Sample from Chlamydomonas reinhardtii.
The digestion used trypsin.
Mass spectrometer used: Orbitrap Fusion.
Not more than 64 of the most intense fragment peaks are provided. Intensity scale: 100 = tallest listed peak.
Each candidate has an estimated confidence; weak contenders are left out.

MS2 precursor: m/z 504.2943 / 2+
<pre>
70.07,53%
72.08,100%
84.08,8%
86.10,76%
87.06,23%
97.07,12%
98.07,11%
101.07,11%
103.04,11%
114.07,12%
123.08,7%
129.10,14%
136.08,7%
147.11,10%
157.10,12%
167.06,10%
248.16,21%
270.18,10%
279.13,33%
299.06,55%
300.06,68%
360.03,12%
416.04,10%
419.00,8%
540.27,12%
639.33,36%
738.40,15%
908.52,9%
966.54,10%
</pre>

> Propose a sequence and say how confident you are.
* VGLVVYETK (prob. 99%)

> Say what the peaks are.
72.08 -> V immonium, 84.08 -> K-NH3 immonium, 86.10 -> L/I immonium, 129.10 -> a_2, 136.08 -> Y immonium, 147.11 -> y_1, 157.10 -> b_2, 248.16 -> y_2, 270.18 -> b_3, 540.27 -> y_4, 639.33 -> y_5, 738.40 -> y_6, 908.52 -> y_8

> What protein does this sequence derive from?
SAM-dependent MTase RsmB/NOP-type domain-containing protein (CHLRE_06g273413v5, A0A2K3DNJ8), residues 374 to 382.